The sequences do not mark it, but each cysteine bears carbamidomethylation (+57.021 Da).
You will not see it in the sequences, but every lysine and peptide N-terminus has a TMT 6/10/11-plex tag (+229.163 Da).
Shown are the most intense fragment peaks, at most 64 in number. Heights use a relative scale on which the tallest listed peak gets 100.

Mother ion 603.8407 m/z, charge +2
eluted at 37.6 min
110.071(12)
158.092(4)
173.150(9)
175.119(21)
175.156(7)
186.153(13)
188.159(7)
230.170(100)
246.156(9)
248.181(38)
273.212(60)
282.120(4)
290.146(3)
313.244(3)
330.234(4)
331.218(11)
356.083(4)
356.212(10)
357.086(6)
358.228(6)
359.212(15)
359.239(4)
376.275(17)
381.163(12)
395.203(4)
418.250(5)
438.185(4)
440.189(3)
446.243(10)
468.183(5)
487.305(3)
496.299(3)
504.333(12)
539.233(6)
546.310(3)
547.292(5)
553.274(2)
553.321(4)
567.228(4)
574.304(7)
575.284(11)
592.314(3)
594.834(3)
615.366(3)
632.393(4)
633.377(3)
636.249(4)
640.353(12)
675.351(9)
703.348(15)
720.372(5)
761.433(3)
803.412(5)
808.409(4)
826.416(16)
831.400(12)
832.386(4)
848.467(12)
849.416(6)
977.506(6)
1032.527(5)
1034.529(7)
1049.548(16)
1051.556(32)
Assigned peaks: 376.28 y1 +K; 504.33 y2 +Q; 632.39 y4 +AG; 761.43 y5 +E; 848.47 y6 +S; 359.21 b1 +E; 446.24 b2 +S; 575.28 b3 +E; 703.35 b5 +AG; 831.40 b6 +Q; 487.31 y2-NH3; 615.37 y4-NH3; 331.22 a1; 418.25 a2; 547.29 a3; 675.35 a5; 803.41 a6; 594.83 prec-H2O++; 230.17 cleaved tag
Peptide: ESEAGQK, high, 90%
Modifications: only the fixed ones | Theoretical neutral mass: 1205.6658 Da | Intensity explained: 39% | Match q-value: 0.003 | Residues the ladder does not order: A4-G5

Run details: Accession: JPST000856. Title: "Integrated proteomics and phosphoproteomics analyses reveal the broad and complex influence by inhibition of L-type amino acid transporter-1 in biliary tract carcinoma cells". In terms of species, the sample is from Homo sapiens. Recorded for this sample: strain: KKU-055; material: biliary tract cancer cells; extract: whole proteome. Digestion of the proteins employed trypsin. Instrument used: Q Exactive.